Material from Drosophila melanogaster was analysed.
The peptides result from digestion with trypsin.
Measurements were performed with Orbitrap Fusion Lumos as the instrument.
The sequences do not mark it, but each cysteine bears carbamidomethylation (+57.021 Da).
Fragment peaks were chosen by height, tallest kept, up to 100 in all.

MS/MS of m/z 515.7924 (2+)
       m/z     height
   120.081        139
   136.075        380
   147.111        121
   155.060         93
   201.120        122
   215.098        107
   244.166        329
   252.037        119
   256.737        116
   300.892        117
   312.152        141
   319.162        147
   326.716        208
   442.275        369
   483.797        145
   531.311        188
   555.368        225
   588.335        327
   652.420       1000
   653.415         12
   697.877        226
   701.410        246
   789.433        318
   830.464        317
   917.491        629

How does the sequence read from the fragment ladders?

From precursor m/z 515.7924 and charge 2+, the neutral mass comes to 1029.570 Da.

From the C-terminus, the y series, with water plus one proton (19.018) as its origin:
y1 147.111: +128.093 = K
y3 319.162: +172.051 = a gap that fits D + G (order open)
y5 531.311: +212.149 = a gap that fits L/I + V (order open)
y6 588.335: +57.024 = G
y7 701.410: +113.075 = L/I
y8 830.464: +129.054 = E
y9 917.491: +87.027 = S
Interval from the last y ion to the full peptide (MH+): 113.09 = L/I

Result: LSELG<212.149><172.051>K, incomplete where a mass is shown. Read L as L or I.

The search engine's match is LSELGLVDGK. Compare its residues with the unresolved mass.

Gap 212.149 -> LV (212.152)
Gap 172.051 -> DG (172.048)
Whole peptide: calculated 1029.571 Da, measured 1029.570.

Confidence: 99%
Assignments: 147.111 y1, 319.162 y3, 531.311 y5, 588.335 y6, 701.410 y7, 830.464 y8, 917.491 y9, 201.120 b2, 312.152 b3-H2O